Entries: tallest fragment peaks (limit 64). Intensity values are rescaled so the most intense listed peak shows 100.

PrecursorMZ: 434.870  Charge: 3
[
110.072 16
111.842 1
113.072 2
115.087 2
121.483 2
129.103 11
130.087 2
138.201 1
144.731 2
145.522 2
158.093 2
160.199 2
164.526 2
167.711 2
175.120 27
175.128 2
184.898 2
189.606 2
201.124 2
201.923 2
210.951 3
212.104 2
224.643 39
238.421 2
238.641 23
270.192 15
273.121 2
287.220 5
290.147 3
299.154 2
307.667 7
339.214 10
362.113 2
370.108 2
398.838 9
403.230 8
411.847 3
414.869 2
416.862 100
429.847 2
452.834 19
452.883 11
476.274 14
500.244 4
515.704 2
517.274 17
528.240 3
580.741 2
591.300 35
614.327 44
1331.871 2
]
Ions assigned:
175.120: y1 +R
290.147: y2 +D
403.230: y3 +L
517.274: y4 +N
614.327: y5 +P
307.667: y5²⁺
270.192: b2 +RL
158.093: y1-NH3
273.121: y2-NH3
500.244: y4-NH3
299.154: y5-NH3²⁺
339.214: b3-H3PO4
476.274: b4-H3PO4
238.641: b4-H3PO4²⁺
591.300: b5-H3PO4
212.104: int PN
110.072: imm. H
Top hit: RLS(ph)HDPNLDR
Chance of being right: 99%
Modified residues: phosphorylation on S3
Chemical formula: C50H84N19O20P
Precursor neutral mass: 1301.588 Da
Order taken from the database: R1-L2, S3-D5

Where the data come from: The sample material stems from Exaiptasia diaphana. The sample: material: whole anemones; extract: TiO2 phosphopeptide enrichment after high pH fractionation. Cleaved with trypsin. Where isotope peaks gave a fragment's charge, it was converted to its singly charged m/z.